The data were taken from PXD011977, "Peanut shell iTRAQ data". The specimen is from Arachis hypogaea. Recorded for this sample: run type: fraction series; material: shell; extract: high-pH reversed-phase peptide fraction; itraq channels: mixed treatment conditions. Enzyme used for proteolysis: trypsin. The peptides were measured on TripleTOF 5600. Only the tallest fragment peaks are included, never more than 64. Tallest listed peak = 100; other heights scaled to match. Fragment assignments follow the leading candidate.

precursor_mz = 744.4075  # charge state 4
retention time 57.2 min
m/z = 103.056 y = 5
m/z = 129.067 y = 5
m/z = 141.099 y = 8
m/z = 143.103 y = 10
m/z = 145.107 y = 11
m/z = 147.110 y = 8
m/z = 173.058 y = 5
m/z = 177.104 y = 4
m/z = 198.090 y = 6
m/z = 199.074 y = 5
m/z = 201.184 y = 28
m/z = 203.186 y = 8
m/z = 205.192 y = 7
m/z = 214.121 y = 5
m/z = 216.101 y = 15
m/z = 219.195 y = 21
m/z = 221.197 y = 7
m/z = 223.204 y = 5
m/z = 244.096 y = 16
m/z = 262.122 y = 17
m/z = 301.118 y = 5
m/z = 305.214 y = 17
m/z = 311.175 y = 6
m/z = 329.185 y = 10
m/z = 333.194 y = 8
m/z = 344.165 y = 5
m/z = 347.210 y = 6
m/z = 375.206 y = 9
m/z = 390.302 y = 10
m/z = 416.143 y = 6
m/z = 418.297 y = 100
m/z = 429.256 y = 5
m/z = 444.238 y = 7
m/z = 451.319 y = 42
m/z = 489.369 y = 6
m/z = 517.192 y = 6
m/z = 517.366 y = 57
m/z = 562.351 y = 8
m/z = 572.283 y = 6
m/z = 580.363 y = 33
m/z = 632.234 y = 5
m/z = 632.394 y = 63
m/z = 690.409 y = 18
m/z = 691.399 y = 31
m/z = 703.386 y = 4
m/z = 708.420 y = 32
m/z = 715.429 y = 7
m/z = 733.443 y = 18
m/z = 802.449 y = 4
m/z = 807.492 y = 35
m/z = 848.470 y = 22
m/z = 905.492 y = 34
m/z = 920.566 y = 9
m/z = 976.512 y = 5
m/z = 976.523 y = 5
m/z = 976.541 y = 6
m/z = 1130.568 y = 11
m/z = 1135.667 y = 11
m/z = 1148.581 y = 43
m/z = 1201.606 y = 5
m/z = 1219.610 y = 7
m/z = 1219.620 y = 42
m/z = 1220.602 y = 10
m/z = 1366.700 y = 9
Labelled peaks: y1 (451.319), y2 (580.363), y3 (708.420), y4 (807.492), y5 (920.566), y7 (1135.667), b1 (418.297), b2 (517.366), b3 (632.394), b4 (733.443), b5 (848.470), b6 (905.492), b7 (976.523), b9 (1148.581), b10 (1219.610), y2-H2O (562.351), y3-H2O (690.409), y3-NH3 (691.399), b4-H2O (715.429), b9-H2O (1130.568), b10-H2O (1201.606), a1 (390.302), a2 (489.369), internal GA (129.067), internal N[+0.9840]G (173.058), internal SQ-H2O (198.090), internal VGG (214.121), internal SQ (216.101), internal GGF (262.122), internal N[+0.9840]GAG (301.118), internal LSQ-H2O (311.175), internal LSQ (329.185), internal AFVG (375.206), cleaved tag (305.214)
Candidate: [+304.2054]-LVDTN[+0.9840]GAGDAFVGGFLSQLVQEK[+304.2054]
Posterior probability: 99%
Mods: an iTRAQ 8-plex tag on the N-terminus, deamidation on N5 and an iTRAQ 8-plex tag on K23
Explained intensity: 72%
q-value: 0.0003
Measured neutral mass: 2973.601 Da